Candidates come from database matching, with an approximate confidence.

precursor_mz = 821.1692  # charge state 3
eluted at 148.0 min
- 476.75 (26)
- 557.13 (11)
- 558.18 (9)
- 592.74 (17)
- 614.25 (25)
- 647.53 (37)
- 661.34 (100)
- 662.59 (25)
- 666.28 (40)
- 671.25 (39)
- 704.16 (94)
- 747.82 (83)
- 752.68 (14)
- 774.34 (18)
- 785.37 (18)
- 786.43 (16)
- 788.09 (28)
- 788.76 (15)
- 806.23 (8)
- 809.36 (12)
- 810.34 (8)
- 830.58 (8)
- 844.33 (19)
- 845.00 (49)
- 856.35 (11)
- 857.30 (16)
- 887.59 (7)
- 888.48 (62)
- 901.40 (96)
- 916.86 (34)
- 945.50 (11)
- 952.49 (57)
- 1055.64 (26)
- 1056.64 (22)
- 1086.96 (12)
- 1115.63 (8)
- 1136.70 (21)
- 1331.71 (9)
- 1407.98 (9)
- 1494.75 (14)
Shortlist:
  [+229.1629]-GK[+229.1629]IPYFELPALLPGMK[+229.1629] | 90%
Modifications: a TMT 6/10/11-plex tag on the N-terminus, a TMT 6/10/11-plex tag on K2 and a TMT 6/10/11-plex tag on K16
Elemental formula: C110[13C]12H196N21[15N]3O26S
Calculated mass: 2460.4787 Da
Intensity explained: 45%
Backbone bonds with an ion: 6 of 15
Source protein: Nucleolar GTP-binding protein 2 (PAPYR_4925, A0ABQ8UL22)
Protein positions: 471-486
Protein's organism: Paratrimastix pyriformis
Neutral mass: 2460.486 Da
Stretches of unproven order: G1-E7, P13-K16
Explained peaks:
* 647.53 = b(7)++
* 661.34 = y(4)
* 704.16 = b(8)++
* 752.68 = b(9)++
* 774.34 = y(5)
* 788.09 = b(10)++
* 845.00 = b(11)++
* 887.59 = y(6)
* 901.40 = b(12)++
* 1055.64 = y(8)
* 1056.64 = y(8) isotope
* 1136.70 = a(6)

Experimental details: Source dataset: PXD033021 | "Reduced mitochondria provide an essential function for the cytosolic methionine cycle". Species sampled: Paratrimastix pyriformis. Recorded for this sample: material: cells; tmt channels: differential centrifugation subcellular fractions (LOPIT). Digest: trypsin. MS/MS on Orbitrap Fusion, fragmentation by CID. Fragment tolerance: 0.5 m/z.